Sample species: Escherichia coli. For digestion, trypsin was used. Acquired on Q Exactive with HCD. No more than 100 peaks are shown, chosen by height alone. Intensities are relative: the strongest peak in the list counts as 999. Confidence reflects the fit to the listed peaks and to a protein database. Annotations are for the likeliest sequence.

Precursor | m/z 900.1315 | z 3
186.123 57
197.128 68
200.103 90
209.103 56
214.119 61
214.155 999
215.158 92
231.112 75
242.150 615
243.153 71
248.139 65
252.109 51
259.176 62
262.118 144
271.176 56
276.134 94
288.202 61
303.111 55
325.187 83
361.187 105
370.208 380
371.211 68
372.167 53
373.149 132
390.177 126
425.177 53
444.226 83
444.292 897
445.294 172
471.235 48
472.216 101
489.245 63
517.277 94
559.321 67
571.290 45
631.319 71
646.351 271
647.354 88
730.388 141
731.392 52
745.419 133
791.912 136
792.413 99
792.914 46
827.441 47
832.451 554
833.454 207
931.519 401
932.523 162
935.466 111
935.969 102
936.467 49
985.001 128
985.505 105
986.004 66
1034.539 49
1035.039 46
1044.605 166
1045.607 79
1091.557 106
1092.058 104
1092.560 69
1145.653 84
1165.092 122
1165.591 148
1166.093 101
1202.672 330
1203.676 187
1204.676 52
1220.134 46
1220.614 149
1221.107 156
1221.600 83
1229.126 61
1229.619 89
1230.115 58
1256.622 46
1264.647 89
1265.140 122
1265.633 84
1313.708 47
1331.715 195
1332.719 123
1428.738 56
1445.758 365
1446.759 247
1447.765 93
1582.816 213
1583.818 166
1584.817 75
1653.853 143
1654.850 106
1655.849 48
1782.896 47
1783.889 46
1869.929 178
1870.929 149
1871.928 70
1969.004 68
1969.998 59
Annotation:
m/z 288.20: y2
m/z 444.29: y4
m/z 559.32: y5
m/z 646.35: y6
m/z 745.42: y7
m/z 832.45: y8
m/z 931.52: y9
m/z 1044.61: y10
m/z 1145.65: y11
m/z 1202.67: y12
m/z 1331.72: y13
m/z 1445.76: y14
m/z 1582.82: y15
m/z 791.91: y15(2+)
m/z 1653.85: y16
m/z 1782.90: y17
m/z 1869.93: y18
m/z 935.47: y18(2+)
m/z 1969.00: y19
m/z 985.00: y19(2+)
m/z 1034.54: y20(2+)
m/z 1091.56: y21(2+)
m/z 1165.09: y22(2+)
m/z 1229.13: y23(2+)
m/z 1264.65: y24(2+)
m/z 242.15: b2
m/z 370.21: b3
m/z 517.28: b4
m/z 631.32: b5
m/z 730.39: b6
m/z 271.18: y2-NH3
m/z 1313.71: y13-H2O
m/z 1428.74: y14-NH3
m/z 1220.61: y23-NH3(2+)
m/z 214.16: a2
m/z 186.12: NV-CO internal
m/z 200.10: AQ internal
m/z 209.10: AH internal
m/z 214.12: NV internal
m/z 248.14: QF-CO internal
m/z 252.11: HN internal
m/z 262.12: FN internal
m/z 276.13: QF internal
m/z 361.19: FNV internal
m/z 390.18: QFN internal
m/z 425.18: SEAH internal
m/z 489.25: QFNV internal
m/z 215.16: a2+i
m/z 243.15: b2+i
m/z 371.21: b3+i
m/z 445.29: y4+i
m/z 647.35: y6+i
m/z 731.39: b6+i
m/z 792.41: y15(2+)+i
m/z 792.91: y15(2+)+2i
m/z 833.45: y8+i
m/z 932.52: y9+i
m/z 935.97: y18(2+)+i
m/z 936.47: y18(2+)+2i
m/z 985.51: y19(2+)+i
m/z 986.00: y19(2+)+2i
m/z 1035.04: y20(2+)+i
m/z 1045.61: y10+i
m/z 1092.06: y21(2+)+i
m/z 1092.56: y21(2+)+2i
m/z 1165.59: y22(2+)+i
m/z 1166.09: y22(2+)+2i
m/z 1203.68: y12+i
m/z 1204.68: y12+2i
m/z 1221.11: y23-NH3(2+)+i
m/z 1221.60: y23-NH3(2+)+2i
m/z 1229.62: y23(2+)+i
m/z 1230.12: y23(2+)+2i
m/z 1265.14: y24(2+)+i
m/z 1265.63: y24(2+)+2i
m/z 1332.72: y13+i
m/z 1446.76: y14+i
m/z 1447.77: y14+2i
m/z 1583.82: y15+i
m/z 1584.82: y15+2i
m/z 1654.85: y16+i
m/z 1655.85: y16+2i
m/z 1783.89: y17+i
m/z 1870.93: y18+i
m/z 1871.93: y18+2i
m/z 1970.00: y19+i
Proposed sequence: [Carbamidomethyl]-IAQFNVVSEAHNEGTIVSVSDGVIR
Confidence: strong, 90%
Elemental formula: C116H188N34O40 | Theoretical neutral mass: 2697.3722 Da | Precursor error: +0.2 ppm | Bond coverage: 22 of 24 | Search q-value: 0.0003 | Organism: Escherichia coli | Measured neutral mass: 2697.373 Da